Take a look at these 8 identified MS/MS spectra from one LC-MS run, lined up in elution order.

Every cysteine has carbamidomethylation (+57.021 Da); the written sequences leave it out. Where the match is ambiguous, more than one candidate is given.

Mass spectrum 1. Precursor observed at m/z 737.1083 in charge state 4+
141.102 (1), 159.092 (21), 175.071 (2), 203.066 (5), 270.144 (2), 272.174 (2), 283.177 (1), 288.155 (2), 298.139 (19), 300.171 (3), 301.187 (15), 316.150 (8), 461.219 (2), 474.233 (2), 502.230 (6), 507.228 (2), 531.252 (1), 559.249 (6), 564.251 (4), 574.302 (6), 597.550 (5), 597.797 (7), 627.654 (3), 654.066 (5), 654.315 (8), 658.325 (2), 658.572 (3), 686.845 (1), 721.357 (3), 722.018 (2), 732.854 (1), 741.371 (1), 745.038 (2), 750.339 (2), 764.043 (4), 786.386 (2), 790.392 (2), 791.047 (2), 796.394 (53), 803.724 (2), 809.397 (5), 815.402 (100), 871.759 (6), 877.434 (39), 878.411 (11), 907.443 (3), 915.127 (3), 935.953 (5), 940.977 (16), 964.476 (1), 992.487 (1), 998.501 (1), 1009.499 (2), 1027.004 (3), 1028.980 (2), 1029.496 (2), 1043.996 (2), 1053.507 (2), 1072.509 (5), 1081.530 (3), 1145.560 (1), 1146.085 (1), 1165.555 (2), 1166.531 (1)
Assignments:
| m/z | ion |
|---|---|
| 159.09 | immonium W |
| 175.07 | a2 |
| 203.07 | b2 |
| 272.17 | internal LW-28 |
| 283.18 | y3-18 |
| 288.16 | a3 |
| 298.14 | b3-18 |
| 300.17 | internal LW |
| 301.19 | y3 |
| 316.15 | b3 |
| 461.22 | y4 |
| 474.23 | a4 |
| 502.23 | b4 |
| 507.23 | internal PGAGSH |
| 531.25 | a5 |
| 559.25 | b5 |
| 574.30 | y5 |
| 627.65 | y17^3+ |
| 658.33 | y25^4+ |
| 658.57 | y25^4+ isotope |
| 721.36 | y20^3+ |
| 732.85 | p-17^4+ |
| 745.04 | y21^3+ |
| 764.04 | y22^3+ |
| 786.39 | y7 |
| 796.39 | y23^3+ |
| 815.40 | y24^3+ |
| 877.43 | y25^3+ |
| 915.13 | y26^3+ |
| 940.98 | y17^2+ |
| 1009.50 | y18^2+ |
| 1081.53 | y20^2+ |
| 1145.56 | y22^2+ |
Call: DSLWGPGAGSHPFGVHNSRLSPDLCPGK
ID confidence: very high, 99%

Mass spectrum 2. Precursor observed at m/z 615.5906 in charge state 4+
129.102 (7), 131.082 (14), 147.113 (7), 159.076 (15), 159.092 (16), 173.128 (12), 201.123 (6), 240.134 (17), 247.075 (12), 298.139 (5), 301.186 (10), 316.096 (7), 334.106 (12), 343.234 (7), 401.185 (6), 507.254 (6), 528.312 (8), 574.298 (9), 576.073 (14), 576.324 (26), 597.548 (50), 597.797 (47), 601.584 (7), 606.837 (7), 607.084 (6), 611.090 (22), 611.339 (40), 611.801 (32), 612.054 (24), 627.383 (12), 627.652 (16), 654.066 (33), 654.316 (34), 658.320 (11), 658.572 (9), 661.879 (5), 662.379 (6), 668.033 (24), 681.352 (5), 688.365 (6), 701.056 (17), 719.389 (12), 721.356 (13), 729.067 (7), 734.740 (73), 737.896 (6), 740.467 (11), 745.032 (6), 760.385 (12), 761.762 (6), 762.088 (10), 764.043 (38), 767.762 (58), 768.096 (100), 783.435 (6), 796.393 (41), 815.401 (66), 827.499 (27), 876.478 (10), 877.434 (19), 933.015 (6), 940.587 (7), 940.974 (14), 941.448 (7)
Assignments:
| m/z | ion |
|---|---|
| 129.10 | y1-18 |
| 131.08 | a2 |
| 147.11 | y1 |
| 159.08 | b2 |
| 159.09 | immonium W |
| 240.13 | b3-18 |
| 343.23 | y3 |
| 507.25 | b14^3+ |
| 528.31 | y5 |
| 576.07 | y21^4+ |
| 576.32 | y21^4+ isotope |
| 611.09 | p-18^4+ |
| 611.34 | p-17^4+ |
| 627.38 | y6 |
| 661.88 | y13^2+ |
| 662.38 | y13^2+ isotope |
| 668.03 | y18^3+ |
| 701.06 | y19^3+ |
| 719.39 | y14^2+ |
| 734.74 | y20^3+ |
| 740.47 | y7 |
| 760.39 | b14^2+ |
| 767.76 | y21^3+ |
| 768.10 | y21^3+ isotope |
| 783.44 | y15^2+ |
| 827.50 | y8 |
| 876.48 | y16^2+ |
| 933.02 | y17^2+ |
| 940.59 | y9 |
Call: GTVTVHLWKDSTGHLSLVANPVK
ID confidence: very high, 99%

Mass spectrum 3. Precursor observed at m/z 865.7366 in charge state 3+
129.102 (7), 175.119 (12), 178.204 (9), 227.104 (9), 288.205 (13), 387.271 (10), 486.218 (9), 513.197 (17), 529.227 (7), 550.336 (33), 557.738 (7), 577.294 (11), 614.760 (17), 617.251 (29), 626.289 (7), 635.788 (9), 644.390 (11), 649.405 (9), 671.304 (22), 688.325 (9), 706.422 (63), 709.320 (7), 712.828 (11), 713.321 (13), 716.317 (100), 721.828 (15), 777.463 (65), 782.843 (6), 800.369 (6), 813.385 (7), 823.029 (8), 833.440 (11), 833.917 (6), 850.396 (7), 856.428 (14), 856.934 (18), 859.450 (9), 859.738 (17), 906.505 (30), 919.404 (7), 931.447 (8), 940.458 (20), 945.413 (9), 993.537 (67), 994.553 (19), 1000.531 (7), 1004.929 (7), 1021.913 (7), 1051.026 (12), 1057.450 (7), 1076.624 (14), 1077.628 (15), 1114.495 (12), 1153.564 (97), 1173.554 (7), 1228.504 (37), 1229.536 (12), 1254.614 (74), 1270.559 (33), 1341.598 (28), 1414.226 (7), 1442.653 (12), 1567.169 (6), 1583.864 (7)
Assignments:
| m/z | ion |
|---|---|
| 175.12 | y1 |
| 227.10 | internal PE |
| 288.21 | y2 |
| 387.27 | y3 |
| 486.22 | b4 |
| 513.20 | internal PEDGN |
| 529.23 | b9^2+ |
| 550.34 | y4 |
| 557.74 | b10^2+ |
| 577.29 | y10^2+ |
| 614.76 | b11^2+ |
| 617.25 | b5 |
| 649.41 | y5 |
| 671.30 | b12^2+ |
| 688.33 | a6 |
| 706.42 | y6 |
| 712.83 | b13-18^2+ |
| 713.32 | b13-17^2+ |
| 716.32 | b6 |
| 721.83 | b13^2+ |
| 777.46 | y7 |
| 813.39 | b7 |
| 859.74 | p-18^3+ |
| 906.51 | y8 |
| 931.45 | y17-18^2+ |
| 940.46 | y17^2+ |
| 993.54 | y9 |
| 1057.45 | b9 |
| 1153.56 | y10 |
| 1228.50 | b11 |
| 1254.61 | y11 |
| 1341.60 | b12 |
| 1442.65 | b13 |
Call: YNAHMVPEDGNLTCSEAGVYVLR
ID confidence: very high, 99%

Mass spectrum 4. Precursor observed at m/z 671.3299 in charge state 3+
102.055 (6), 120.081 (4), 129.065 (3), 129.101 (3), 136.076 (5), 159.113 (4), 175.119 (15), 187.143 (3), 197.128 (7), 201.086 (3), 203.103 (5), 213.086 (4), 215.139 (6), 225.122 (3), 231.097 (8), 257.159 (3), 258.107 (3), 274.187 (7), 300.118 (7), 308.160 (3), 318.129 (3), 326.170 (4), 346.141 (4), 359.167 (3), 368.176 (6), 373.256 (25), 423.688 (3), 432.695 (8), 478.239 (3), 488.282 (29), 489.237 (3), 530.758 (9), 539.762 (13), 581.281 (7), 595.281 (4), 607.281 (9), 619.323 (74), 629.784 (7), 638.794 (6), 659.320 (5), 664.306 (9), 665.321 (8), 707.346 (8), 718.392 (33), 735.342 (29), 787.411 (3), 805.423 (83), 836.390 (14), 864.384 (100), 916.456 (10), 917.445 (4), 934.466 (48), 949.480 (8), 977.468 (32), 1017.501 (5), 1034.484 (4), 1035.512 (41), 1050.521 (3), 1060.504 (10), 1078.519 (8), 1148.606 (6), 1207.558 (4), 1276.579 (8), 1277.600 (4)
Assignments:
| m/z | ion |
|---|---|
| 102.06 | immonium E |
| 129.07 | internal GA |
| 136.08 | immonium Y |
| 175.12 | y1 |
| 187.14 | internal LT-28 |
| 197.13 | internal LT-18 |
| 201.09 | internal AE |
| 203.10 | internal TE-28 |
| 213.09 | internal TE-18 |
| 215.14 | internal LT |
| 231.10 | internal TE |
| 257.16 | y2-17 |
| 258.11 | internal EGA |
| 274.19 | y2 |
| 300.12 | internal TES-18 |
| 318.13 | internal TES |
| 346.14 | internal VMD |
| 359.17 | b7-18^2+ |
| 368.18 | b7^2+ |
| 373.26 | y3 |
| 423.69 | b8-18^2+ |
| 432.70 | b8^2+ |
| 478.24 | b4 |
| 488.28 | y4 |
| 489.24 | b9^2+ |
| 530.76 | b10-18^2+ |
| 539.76 | b10^2+ |
| 595.28 | b11-18^2+ |
| 607.28 | b5 |
| 619.32 | y5 |
| 638.79 | b12-18^2+ |
| 664.31 | b6 |
| 665.32 | p-18^3+ |
| 707.35 | a7 |
| 718.39 | y6 |
| 735.34 | b7 |
| 787.41 | y7-18 |
| 805.42 | y7 |
| 836.39 | a8 |
| 864.38 | b8 |
| 916.46 | y8-18 |
| 917.45 | y8-17 |
| 934.47 | y8 |
| 949.48 | a9 |
| 977.47 | b9 |
| 1017.50 | y9-18 |
| 1035.51 | y9 |
| 1050.52 | a10 |
| 1060.50 | b10-18 |
| 1078.52 | b10 |
| 1148.61 | y10 |
| 1207.56 | b11 |
| 1276.58 | b12-18 |
Call: GRYTEGAELTESVMDVVR
ID confidence: very high, 99%

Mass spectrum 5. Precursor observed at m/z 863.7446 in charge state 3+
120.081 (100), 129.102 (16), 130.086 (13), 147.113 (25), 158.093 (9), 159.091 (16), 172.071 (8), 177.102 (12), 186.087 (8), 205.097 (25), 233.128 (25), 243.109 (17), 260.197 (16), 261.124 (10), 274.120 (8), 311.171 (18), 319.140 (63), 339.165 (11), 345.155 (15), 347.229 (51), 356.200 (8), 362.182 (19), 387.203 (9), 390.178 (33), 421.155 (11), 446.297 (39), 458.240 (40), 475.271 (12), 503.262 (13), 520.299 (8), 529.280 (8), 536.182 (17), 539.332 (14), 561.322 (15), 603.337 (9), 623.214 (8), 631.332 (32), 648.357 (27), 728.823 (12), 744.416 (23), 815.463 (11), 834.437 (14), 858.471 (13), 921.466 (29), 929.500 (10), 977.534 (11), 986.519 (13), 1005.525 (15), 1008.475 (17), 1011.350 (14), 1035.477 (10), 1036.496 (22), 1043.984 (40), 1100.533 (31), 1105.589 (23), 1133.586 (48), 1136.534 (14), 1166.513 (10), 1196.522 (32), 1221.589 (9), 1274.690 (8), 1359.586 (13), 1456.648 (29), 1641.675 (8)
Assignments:
| m/z | ion |
|---|---|
| 120.08 | immonium F |
| 129.10 | y1-18 |
| 130.09 | y1-17 |
| 147.11 | y1 |
| 158.09 | internal NA-28 |
| 159.09 | immonium W |
| 172.07 | internal GN |
| 177.10 | a2 |
| 186.09 | internal NA |
| 205.10 | b2 |
| 233.13 | internal PY-28 |
| 243.11 | internal GNA |
| 260.20 | y2 |
| 261.12 | internal PY |
| 274.12 | internal SW |
| 319.14 | b3 |
| 347.23 | y3 |
| 362.18 | a4 |
| 390.18 | b4 |
| 421.16 | internal PYC |
| 446.30 | y4 |
| 503.26 | b5 |
| 536.18 | internal PYCD |
| 561.32 | y5 |
| 623.21 | internal PYCDS |
| 631.33 | y6-17 |
| 648.36 | y6 |
| 728.82 | y12^2+ |
| 834.44 | y7 |
| 921.47 | y8 |
| 977.53 | a9 |
| 1005.53 | b9 |
| 1008.48 | y16^2+ |
| 1035.48 | y17-17^2+ |
| 1036.50 | y9 |
| 1043.98 | y17^2+ |
| 1100.53 | y18^2+ |
| 1105.59 | a10 |
| 1133.59 | b10 |
| 1196.52 | y10 |
| 1221.59 | y21^2+ |
| 1359.59 | y11 |
| 1456.65 | y12 |
Call: FGNALAQRFQPYCDSWSDVSLK
ID confidence: very high, 99%

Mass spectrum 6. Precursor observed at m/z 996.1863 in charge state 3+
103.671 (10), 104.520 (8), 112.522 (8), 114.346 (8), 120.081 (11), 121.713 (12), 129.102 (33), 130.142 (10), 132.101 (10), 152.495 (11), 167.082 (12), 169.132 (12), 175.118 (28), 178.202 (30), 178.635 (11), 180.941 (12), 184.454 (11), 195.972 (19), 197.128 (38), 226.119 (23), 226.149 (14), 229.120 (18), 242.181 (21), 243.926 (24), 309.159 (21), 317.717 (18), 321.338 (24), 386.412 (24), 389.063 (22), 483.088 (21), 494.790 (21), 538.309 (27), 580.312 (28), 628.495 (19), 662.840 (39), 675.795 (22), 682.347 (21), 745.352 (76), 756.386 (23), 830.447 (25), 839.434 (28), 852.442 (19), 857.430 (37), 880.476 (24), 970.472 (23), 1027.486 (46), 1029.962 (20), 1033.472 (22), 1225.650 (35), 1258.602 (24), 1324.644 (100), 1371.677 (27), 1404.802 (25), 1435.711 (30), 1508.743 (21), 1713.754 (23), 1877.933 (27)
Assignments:
| m/z | ion |
|---|---|
| 129.10 | y1-18 |
| 229.12 | b5^2+ |
| 580.31 | internal PSLGPQ |
| 662.84 | y12^2+ |
| 745.35 | y6 |
| 756.39 | b8 |
| 839.43 | b9-18 |
| 857.43 | b9 |
| 880.48 | b18^2+ |
| 970.47 | y8 |
| 1027.49 | y9 |
| 1225.65 | b13 |
| 1324.64 | y12 |
| 1435.71 | y13-17 |
Call: KAEGADLATPGTLPVLQPSLGPQPWEEGK
ID confidence: high, 90%

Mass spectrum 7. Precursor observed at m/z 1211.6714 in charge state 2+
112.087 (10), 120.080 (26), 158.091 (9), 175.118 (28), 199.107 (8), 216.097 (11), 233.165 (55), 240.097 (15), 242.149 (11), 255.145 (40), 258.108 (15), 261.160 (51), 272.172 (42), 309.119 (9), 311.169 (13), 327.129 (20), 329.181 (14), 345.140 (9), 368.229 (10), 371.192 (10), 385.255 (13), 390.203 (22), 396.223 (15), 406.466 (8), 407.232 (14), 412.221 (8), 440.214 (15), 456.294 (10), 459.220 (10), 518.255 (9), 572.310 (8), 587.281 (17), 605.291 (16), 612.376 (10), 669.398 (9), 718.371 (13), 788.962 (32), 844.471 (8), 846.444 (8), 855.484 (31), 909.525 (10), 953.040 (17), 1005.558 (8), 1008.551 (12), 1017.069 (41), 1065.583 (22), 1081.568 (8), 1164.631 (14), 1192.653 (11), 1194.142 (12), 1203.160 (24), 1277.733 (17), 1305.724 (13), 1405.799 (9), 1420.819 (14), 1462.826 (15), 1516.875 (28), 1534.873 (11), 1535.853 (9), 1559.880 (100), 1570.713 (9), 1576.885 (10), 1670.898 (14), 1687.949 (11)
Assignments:
| m/z | ion |
|---|---|
| 112.09 | immonium R-17 |
| 120.08 | immonium F |
| 158.09 | y1-17 |
| 175.12 | y1 |
| 216.10 | internal QS |
| 233.17 | a2 |
| 240.10 | internal EQ-18 |
| 242.15 | internal LQ |
| 255.15 | y2-17 |
| 258.11 | internal EQ |
| 261.16 | b2 |
| 272.17 | y2 |
| 311.17 | internal QSL-18 |
| 327.13 | internal EQS-18 |
| 329.18 | internal QSL |
| 345.14 | internal EQS |
| 368.23 | y3-17 |
| 371.19 | internal LEQ |
| 385.26 | y3 |
| 390.20 | b3 |
| 396.22 | internal LQPG |
| 456.29 | y4 |
| 518.26 | b4 |
| 587.28 | b5-18 |
| 605.29 | b5 |
| 612.38 | y6 |
| 669.40 | y7 |
| 718.37 | b6 |
| 788.96 | y15^2+ |
| 844.47 | y16-17^2+ |
| 846.44 | b7 |
| 855.48 | y8 |
| 909.53 | y17^2+ |
| 953.04 | y18^2+ |
| 1008.55 | y19-17^2+ |
| 1017.07 | y19^2+ |
| 1065.58 | y10-17 |
| 1203.16 | p-17^2+ |
| 1405.80 | y13-17 |
| 1462.83 | y14-17 |
| 1559.88 | y15-17 |
| 1576.89 | y15 |
| 1687.95 | y16-17 |
Call: FLEQSLQPGLQVARWGGVALPR
ID confidence: very high, 99%

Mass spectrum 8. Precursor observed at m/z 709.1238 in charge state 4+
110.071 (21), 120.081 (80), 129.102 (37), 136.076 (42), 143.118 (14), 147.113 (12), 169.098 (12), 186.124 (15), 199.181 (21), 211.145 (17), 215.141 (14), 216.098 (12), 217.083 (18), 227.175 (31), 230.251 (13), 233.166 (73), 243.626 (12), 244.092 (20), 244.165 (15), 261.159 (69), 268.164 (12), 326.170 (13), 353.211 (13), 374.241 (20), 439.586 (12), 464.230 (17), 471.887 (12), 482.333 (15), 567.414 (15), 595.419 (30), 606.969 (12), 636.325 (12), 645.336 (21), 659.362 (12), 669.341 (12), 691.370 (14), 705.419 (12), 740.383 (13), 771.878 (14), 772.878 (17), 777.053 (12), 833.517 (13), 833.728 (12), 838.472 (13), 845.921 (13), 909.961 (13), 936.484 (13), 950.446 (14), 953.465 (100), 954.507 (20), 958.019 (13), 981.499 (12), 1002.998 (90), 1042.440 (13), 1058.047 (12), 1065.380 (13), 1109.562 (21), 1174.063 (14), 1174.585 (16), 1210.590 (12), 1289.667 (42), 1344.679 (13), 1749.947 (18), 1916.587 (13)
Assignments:
| m/z | ion |
|---|---|
| 110.07 | immonium H |
| 120.08 | immonium F |
| 136.08 | immonium Y |
| 199.18 | internal LL-28 |
| 216.10 | internal SQ |
| 227.18 | internal LL |
| 233.17 | a2 |
| 244.09 | internal EN |
| 261.16 | b2 |
| 353.21 | y6^2+ |
| 374.24 | b3 |
| 464.23 | y4 |
| 606.97 | y15^3+ |
| 636.33 | y11-18^2+ |
| 645.34 | y11^2+ |
| 705.42 | y6 |
| 845.92 | y14^2+ |
| 909.96 | y15^2+ |
| 953.47 | y16^2+ |
| 1003.00 | y17^2+ |
| 1109.56 | y19^2+ |
| 1174.06 | y20^2+ |
| 1174.59 | y10-18 |
| 1289.67 | y11 |
Call: FLLLENVVSQYTHPCVLDLKMGTR
ID confidence: high, 90%

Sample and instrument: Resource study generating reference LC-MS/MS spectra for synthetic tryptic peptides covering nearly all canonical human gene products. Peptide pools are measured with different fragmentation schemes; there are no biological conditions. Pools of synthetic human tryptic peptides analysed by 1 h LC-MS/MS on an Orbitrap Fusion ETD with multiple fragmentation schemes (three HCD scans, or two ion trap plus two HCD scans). Experimental condition: run type: standard. Fragmented by HCD. Sample: chemically synthesised peptides.